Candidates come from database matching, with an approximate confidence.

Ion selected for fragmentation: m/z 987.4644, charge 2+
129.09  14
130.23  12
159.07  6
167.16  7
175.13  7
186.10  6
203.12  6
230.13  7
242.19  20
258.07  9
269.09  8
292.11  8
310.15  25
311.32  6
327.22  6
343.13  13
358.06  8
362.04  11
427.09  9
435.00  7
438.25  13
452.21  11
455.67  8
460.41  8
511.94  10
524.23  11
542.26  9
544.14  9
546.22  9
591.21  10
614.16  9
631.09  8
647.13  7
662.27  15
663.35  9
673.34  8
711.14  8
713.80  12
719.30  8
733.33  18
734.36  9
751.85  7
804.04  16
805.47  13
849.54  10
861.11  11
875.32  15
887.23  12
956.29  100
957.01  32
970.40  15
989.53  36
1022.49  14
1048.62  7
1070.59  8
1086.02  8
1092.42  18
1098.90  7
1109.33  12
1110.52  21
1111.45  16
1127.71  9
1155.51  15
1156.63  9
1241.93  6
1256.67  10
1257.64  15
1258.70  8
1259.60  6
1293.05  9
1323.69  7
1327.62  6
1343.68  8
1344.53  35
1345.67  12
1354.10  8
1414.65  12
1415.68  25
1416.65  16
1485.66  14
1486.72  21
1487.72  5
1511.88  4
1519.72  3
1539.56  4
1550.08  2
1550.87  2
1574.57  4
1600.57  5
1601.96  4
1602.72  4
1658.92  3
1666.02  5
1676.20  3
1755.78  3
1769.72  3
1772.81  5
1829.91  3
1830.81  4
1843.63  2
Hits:
#1 TTGTQAASFSFAAAADNSQK (secure, 99%)
PTMs: none
Formula: C83H128N24O32
Theoretical neutral mass: 1972.9126 Da
Bonds covered: 11 of 19
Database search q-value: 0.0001
Order not fixed by the main ion series: G3-Q5, F9-S10, D16-N17, S18-K20
Peaks accounted for:
* 362.04 = y(3)
* 591.21 = y(5)
* 662.27 = y(6)
* 733.33 = y(7)
* 875.32 = y(9)
* 1022.49 = y(10)
* 511.94 = y(10)^2+
* 1256.67 = y(12)
* 1343.68 = y(13)
* 1414.65 = y(14)
* 1485.66 = y(15)
* 203.12 = b(2)
* 129.09 = y(1)-18
* 258.07 = y(2)-17
* 1092.42 = y(11)-17
* 546.22 = y(11)-18^2+
* 242.19 = b(3)-18
* 343.13 = b(4)-18
* 542.26 = b(6)-18
* 614.16 = b(7)-17
* 175.13 = a(2)
* 734.36 = y(7) iso1

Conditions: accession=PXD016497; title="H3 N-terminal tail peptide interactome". The sample material stems from Xenopus laevis. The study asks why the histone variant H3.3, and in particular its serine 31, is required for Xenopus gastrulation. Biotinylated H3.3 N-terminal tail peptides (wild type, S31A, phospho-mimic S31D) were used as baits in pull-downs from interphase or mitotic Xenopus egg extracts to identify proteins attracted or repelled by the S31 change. The sample: material: egg extract; extract: biotinylated H3.3 N-terminal tail peptide pull-down, streptavidin beads. Peptides were produced with trypsin as the protease. Spectra were recorded on Orbitrap Fusion using HCD fragmentation. The fragment scans are low resolution (about ±0.5 m/z).